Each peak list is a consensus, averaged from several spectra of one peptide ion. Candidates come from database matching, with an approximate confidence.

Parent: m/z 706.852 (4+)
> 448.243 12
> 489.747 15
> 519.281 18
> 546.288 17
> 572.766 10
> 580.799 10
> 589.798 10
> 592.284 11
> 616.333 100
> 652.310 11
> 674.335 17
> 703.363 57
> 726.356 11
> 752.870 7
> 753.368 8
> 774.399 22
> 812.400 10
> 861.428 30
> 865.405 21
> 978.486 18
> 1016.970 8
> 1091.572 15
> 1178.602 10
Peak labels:
- 448.243: y(4)
- 519.281: y(5) +A
- 616.333: y(6) +P
- 703.363: y(7) +S
- 774.399: y(8) +A
- 861.428: y(9) +S
- 865.405: b(8)
- 978.486: b(9) +L
- 489.747: b(9)++
- 1091.572: b(10) +L
- 546.288: b(10)++
- 1178.602: b(11) +S
- 589.798: b(11)++
- 726.356: b(13)++ +WS
- 812.400: b(15)++ +AT
- 592.284: y(13)-H2O++
- 580.799: b(11)-H2O++
- 674.335: b(12)-NH3++
- 752.870: b(14)-H2O++
- 753.368: b(14)-NH3++
- 1016.970: b(20)-H2O++
ID: KPHTNTADLLSWSATGPDASASPAVSSR
Assignment confidence: good, 90%
Alternatives: none found
Mods: none; Formula: C120H190N36O43; Calculated mass: 2823.3787 Da; Explained intensity: 95%; Residues whose order the peaks leave open: K1-D8, W12-S13, A14-T15, G16-A19, V25-R28

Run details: Taxonomy: Zea mays. Ion dissociation was performed by CID.